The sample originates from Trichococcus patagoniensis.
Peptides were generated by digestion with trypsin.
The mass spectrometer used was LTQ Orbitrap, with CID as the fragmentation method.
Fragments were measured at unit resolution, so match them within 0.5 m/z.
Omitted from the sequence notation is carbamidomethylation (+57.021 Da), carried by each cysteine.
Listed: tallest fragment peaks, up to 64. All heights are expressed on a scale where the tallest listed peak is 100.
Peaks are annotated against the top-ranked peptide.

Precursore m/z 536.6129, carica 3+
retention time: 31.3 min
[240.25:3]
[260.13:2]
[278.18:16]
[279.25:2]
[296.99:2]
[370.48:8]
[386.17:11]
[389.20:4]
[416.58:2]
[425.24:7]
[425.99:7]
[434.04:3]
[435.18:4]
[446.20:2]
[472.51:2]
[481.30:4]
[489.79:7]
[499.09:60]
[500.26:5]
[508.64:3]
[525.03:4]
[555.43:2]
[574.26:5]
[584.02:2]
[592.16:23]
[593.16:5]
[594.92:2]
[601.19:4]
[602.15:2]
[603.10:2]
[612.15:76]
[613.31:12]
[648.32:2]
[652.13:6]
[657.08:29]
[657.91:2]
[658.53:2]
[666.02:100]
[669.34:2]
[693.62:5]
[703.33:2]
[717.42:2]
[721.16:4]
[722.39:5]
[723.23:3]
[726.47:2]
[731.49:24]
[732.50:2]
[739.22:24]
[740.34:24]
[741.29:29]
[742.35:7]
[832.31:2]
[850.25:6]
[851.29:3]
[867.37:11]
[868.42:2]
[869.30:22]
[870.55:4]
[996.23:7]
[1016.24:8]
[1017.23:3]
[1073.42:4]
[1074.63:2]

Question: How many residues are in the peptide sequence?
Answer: Number of residues: 13.

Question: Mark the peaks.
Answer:
y2 278.18
y5 592.16
y6 739.22
y7 867.37
y7^2 434.04
y8 996.23
y9^2 555.43
b3 386.17
b6 741.29
b7 869.30
b7^2 435.18
b8 1016.24
b8^2 508.64
b9 1073.42
b10^2 601.19
b11^2 666.02
b12^2 731.49
y5-H2O 574.26
b4 or y8^2 499.09
b5 or y10^2 612.15
b11-H2O^2 or b11-NH3^2 657.08
y5 isotope 593.16
b6 isotope 742.35
y7 isotope 868.42
b8 isotope 1017.23

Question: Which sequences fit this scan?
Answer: {"RNDLIEQFGKEMK": 0.99}